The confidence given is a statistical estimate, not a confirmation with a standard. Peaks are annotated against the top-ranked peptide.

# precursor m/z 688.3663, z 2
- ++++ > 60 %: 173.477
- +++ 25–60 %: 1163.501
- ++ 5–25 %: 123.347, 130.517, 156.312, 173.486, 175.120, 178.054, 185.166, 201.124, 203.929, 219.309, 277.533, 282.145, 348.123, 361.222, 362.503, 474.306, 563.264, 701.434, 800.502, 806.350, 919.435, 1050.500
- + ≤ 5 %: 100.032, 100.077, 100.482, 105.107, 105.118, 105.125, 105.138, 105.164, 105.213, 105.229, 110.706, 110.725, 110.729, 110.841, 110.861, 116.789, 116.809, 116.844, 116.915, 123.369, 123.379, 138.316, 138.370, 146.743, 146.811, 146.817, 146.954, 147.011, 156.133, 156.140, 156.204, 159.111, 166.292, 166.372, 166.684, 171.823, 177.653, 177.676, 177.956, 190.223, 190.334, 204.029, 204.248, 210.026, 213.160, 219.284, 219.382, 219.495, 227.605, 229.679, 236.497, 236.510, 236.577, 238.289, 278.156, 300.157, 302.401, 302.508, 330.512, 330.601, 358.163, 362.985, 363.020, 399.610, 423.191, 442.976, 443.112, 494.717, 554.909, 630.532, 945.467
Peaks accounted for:
* 175.120 = y1
* 201.124 = a2
* 282.145 = b3-H2O
* 300.157 = b3
* 361.222 = y3
* 474.306 = y4
* 701.434 = y6
* 800.502 = y7
Proposed sequence: EVAEM(ox)VNIISVR [90%]
Modified residues: oxidation on M5
Elemental formula: C58H102N16O20S
Explained intensity: 13%
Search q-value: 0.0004
Protein match: UTP--glucose-1-phosphate uridylyltransferase (galU, Q72CK0)
Residues: 93-104
Observed mass: 1374.718 Da
Likely also present: LVDELNELC(cam)DR, 2+, precursor 688.33. Ions: b2 213.160, y4 563.264, y6 806.350, y7 919.435, y9 1163.501

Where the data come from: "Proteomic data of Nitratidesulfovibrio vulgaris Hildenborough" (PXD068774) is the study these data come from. The origin of the sample is Nitratidesulfovibrio vulgaris str. Hildenborough. Cell pellets freeze-thaw lysed, deoxycholate, DTT/IAA, in-solution trypsin digestion, BSA spike, C18 ziptip desalting; nanoLC C18 120-min gradient, Orbitrap Fusion positive mode, CID MS2 in ion trap, label-free. Experimental condition: strain: Hildenborough DSM 644; material: whole cell pellet; treatment: no sulfamethoxazole; dose: 0 µM; medium: hydrogen, acetate, sulfate; time: day 31, late stationary phase; extract: tryptic digest of crude extract. Proteolysis was carried out with trypsin. The instrument in this experiment was Orbitrap Fusion; ions were fragmented by HCD.